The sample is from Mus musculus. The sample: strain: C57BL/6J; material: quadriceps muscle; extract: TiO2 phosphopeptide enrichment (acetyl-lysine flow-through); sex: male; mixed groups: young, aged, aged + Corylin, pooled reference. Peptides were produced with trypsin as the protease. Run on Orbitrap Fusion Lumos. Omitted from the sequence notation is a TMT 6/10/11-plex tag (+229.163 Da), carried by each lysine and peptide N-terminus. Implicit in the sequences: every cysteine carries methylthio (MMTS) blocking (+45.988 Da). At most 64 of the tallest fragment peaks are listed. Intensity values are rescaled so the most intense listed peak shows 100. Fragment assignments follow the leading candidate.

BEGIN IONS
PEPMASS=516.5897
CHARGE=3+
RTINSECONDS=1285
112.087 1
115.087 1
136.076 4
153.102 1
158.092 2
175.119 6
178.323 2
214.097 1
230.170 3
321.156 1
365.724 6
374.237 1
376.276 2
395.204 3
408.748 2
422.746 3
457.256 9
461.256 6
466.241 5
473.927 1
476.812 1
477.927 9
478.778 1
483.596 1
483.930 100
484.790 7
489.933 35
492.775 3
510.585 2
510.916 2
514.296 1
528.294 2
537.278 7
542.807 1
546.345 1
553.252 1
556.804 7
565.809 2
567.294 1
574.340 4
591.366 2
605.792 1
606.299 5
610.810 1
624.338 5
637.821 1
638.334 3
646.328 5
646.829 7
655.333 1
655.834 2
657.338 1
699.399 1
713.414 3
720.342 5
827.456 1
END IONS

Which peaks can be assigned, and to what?
imm. R-NH3 = 112.09; imm. Y = 136.08; y1-NH3 = 158.09; y1 = 175.12; intact tag = 230.17; y2-NH3 = 321.16; b5^2+ = 365.72; y3 = 395.20; b6^2+ = 422.75; b7-H3PO4^2+ = 457.26; b3 = 461.26; y4 = 466.24; precursor-H3PO4^3+ = 483.93; b8-H3PO4^2+ = 492.78; precursor-H2O^3+ = 510.59; precursor-NH3^3+ = 510.92; b9-H3PO4^2+ = 528.29; y5 = 537.28; a4 = 546.35; b10-H3PO4^2+ = 556.80; y11-H3PO4^2+ = 567.29; b4 = 574.34; b10^2+ = 605.79; y6-H3PO4 = 606.30; b11-H3PO4^2+ = 638.33; b5-NH3 = 713.41; y7-H3PO4 = 720.34; b6-NH3 = 827.46

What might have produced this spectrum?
{"SSGLRNS[Phospho]AAGYR": "99%"}

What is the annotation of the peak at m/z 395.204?
Ion: y3. m/z: 395.204. Corresponds to the last 3 residues (GYR), charge 1+.

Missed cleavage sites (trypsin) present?
The chain stayed uncut after R5, which makes 1.